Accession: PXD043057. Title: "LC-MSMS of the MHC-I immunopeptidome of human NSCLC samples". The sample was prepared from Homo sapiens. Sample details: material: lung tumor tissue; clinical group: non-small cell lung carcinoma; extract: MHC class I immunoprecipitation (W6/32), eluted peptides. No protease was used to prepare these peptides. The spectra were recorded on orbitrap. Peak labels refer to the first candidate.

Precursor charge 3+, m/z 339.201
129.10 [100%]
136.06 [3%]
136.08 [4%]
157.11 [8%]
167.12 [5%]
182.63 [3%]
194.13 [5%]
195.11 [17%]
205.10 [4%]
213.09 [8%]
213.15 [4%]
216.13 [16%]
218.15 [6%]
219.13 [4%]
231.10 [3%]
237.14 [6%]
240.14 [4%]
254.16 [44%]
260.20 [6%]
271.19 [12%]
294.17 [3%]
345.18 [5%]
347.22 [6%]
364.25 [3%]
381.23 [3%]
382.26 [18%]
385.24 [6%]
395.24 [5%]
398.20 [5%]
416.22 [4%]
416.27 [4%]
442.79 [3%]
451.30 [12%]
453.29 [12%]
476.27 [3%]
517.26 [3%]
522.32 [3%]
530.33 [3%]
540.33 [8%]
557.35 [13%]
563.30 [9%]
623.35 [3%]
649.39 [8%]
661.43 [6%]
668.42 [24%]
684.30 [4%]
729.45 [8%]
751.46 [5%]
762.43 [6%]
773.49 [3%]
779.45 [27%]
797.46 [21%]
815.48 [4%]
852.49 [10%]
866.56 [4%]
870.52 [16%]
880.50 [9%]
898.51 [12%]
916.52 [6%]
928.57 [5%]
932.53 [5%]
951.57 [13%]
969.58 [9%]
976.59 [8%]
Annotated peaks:
b2 254.16
b7-H2O 779.45
b6 668.42
b7 797.46
b3 382.26
a8 870.52
b4 453.29
b8 898.51
b8-H2O 880.50
y5 563.30
b5 540.33
b2-NH3 237.14
b4-H2O++ 218.15
int(SKE) 345.18
y2 219.13
int(ASKE) 416.22
b3-H2O++ 182.63
b3-H2O 364.25
b5-H2O 522.32
y4 476.27
Candidate: RPKASKETV, probability 0.99
Mods: none
Calculated monoisotopic mass: 1014.5822 Da
Share of listed intensity explained: 39%
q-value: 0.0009
Taxon: Homo sapiens
Neutral mass: 1014.581 Da
Order not shown by the fragments: R1-P2